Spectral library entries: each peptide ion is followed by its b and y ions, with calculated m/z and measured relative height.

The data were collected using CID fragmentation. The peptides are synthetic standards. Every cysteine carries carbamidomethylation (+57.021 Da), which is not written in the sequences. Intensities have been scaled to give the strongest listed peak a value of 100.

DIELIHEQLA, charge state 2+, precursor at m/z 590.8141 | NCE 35
203.139 7 y2
229.118 4 b2
358.161 4 b3
412.237 1 y7++
460.240 3 y4
471.245 8 b4
476.759 5 y8++
489.748 17 b8++
533.301 16 y9++
546.290 100 b9++
584.329 3 b5
597.299 4 y5
710.383 8 y6
721.388 4 b6
823.467 7 y7
850.430 2 b7
952.510 8 y8
978.489 35 b8

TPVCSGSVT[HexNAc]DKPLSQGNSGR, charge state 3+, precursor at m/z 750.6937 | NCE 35
298.176 21 b3
319.172 2 y3
409.709 3 y8++
433.215 4 y4
458.207 42 b4
490.237 12 y5
522.283 39 y10++
545.239 8 b5
579.797 12 y11++
602.260 5 b6
618.295 14 y6
668.308 12 b11++
689.292 6 b7
705.327 34 y7
716.835 53 b12++
731.860 36 y12++
781.394 6 y13++
788.361 16 b8
818.411 9 y8
824.910 11 y14++
853.421 38 y15++
880.922 1 b15++
896.937 63 y16++
915.464 100 y9
976.953 64 y17++
1009.970 5 b18++
1026.487 77 y18++
1038.481 2 b19++
1043.559 29 y10
1158.586 4 y11
1207.515 4 b10
1335.610 1 b11

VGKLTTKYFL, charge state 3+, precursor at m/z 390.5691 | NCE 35
132.102 7 y1
157.097 3 b2
250.166 4 b5++
279.170 5 y2
300.689 2 b6++
336.192 3 y5++
364.737 3 b7++
398.276 1 b4
442.234 3 y3
443.258 2 y7++
446.269 3 b8++
499.324 2 b5
507.305 10 y8++
519.803 75 b9++
535.816 100 y9++
570.329 5 y4
600.372 2 b6
671.376 6 y5
728.466 3 b7
885.508 1 y7

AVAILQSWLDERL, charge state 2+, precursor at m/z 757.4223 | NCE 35
242.150 6 b3
288.203 9 y2
355.234 15 b4
417.246 16 y3
468.318 20 b5
532.273 40 y4
580.309 3 y9++
596.377 22 b6
636.851 5 y10++
645.357 27 y5
672.370 10 y11++
683.409 19 b7
691.875 100 b12++
721.904 2 y12++
831.436 30 y6
869.488 14 b8
918.468 52 y7
982.572 23 b9
1046.526 39 y8
1097.599 10 b10
1159.611 32 y9
1226.642 11 b11
1272.695 5 y10
1343.732 4 y11

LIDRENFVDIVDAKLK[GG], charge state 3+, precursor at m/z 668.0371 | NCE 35
227.175 2 b2
261.156 7 y1
342.202 2 b3
374.240 7 y2
394.237 9 y6++
444.732 4 b7++
450.779 5 y7++
494.267 7 b8++
498.303 2 b4
502.335 14 y3
508.293 5 y8++
551.780 48 b9++
557.827 3 y9++
573.372 30 y4
608.322 68 b10++
627.346 3 b5
631.361 3 y10++
657.856 15 b11++
688.399 100 y5
715.370 14 b12++
741.389 4 b6
750.888 6 b13++
752.904 1 y12++
787.467 61 y6
814.936 8 b14++
871.478 18 b15++
888.457 16 b7
900.551 6 y7
945.010 2 y15++
987.526 13 b8
1015.578 13 y8
1102.553 20 b9
1215.637 9 b10